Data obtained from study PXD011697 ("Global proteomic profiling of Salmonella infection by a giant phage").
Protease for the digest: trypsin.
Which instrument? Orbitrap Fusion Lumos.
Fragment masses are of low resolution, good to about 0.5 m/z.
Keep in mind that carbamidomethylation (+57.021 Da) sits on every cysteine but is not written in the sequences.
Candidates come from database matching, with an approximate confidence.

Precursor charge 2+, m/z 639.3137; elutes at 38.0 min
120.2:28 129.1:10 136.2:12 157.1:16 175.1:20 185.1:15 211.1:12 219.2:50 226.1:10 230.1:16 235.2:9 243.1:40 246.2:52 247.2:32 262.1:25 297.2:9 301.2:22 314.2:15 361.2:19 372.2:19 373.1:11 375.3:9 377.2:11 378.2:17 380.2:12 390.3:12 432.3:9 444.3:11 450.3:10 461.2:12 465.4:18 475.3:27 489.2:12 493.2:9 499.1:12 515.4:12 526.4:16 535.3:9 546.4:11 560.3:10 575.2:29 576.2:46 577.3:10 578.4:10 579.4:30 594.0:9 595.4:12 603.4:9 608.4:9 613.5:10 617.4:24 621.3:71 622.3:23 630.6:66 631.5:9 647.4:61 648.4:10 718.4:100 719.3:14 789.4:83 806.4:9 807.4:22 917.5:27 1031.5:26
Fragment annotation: 175.1 is y1; 246.2 is y2; 475.3 is y5; 576.2 is y6; 647.4 is y7; 718.4 is y8; 789.4 is y9; 1031.5 is y11; 489.2 is b4; 560.3 is b5; 157.1 is y1-H2O; 219.2 is a2; 461.2 is a4; 603.4 is a6; 361.2 is y3 or b3; 917.5 is y10 or b10; 630.6 is precursor-H2O^2; 120.2 is immonium F; 577.3 is y6 M+1; 648.4 is y7 M+1; 719.3 is y8 M+1
Match: VFNQAAATGGDAR (confidence 0.99)
Explained intensity: 50%; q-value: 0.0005; Termini: one end was not made by the enzyme; Residues the ladder does not order: V1-F2, N3-Q4, G9-D11